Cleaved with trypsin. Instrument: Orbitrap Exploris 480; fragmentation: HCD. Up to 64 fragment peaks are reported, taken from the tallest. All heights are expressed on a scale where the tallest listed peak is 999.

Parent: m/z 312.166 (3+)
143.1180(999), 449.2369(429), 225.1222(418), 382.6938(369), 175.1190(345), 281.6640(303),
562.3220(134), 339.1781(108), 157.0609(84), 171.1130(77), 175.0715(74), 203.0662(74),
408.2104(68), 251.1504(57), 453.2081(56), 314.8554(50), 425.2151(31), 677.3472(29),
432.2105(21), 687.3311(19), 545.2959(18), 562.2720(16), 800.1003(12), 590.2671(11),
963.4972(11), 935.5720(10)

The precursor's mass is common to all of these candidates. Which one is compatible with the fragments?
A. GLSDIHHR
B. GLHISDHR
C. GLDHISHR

A fits best. Matched b and y fragment ions: 9 for A, 3 for B and 3 for C.

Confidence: 0.99
Peaks accounted for: 175.12 y1 +R; 449.24 y3 +HH; 225.12 y3++; 562.32 y4 +I; 281.66 y4++; 677.35 y5 +D; 339.18 y5++; 382.69 y6++ +S; 171.11 b2 +GL; 432.21 y3-NH3; 545.30 y4-NH3; 143.12 a2; 175.07 internal SD-CO; 203.07 internal SD; 251.15 internal IH; 453.21 internal SDIH